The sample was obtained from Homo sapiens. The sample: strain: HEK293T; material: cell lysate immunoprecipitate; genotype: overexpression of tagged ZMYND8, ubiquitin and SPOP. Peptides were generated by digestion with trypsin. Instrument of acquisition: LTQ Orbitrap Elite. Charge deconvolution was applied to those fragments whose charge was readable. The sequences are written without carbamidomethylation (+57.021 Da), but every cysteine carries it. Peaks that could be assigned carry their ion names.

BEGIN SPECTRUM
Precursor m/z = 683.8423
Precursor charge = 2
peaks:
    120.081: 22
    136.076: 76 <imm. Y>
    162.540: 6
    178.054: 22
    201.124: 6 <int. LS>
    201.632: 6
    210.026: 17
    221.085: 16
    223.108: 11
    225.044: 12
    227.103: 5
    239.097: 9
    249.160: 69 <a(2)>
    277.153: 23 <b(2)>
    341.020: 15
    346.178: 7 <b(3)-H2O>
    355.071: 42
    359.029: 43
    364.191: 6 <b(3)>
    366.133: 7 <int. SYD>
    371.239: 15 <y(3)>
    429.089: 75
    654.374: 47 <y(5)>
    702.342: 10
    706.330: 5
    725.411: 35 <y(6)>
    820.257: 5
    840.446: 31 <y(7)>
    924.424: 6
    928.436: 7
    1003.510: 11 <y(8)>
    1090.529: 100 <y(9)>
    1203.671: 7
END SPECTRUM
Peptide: YLSYDAPWPVR
Certainty: 0.99
Also possible: none
Modifications: none; Precursor mass error: -1.2 ppm; Explained intensity: 56%; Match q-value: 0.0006; From protein: Cleavage and polyadenylation specificity factor subunit 1 (CPSF1, Q10570); Precursor neutral mass: 1365.670 Da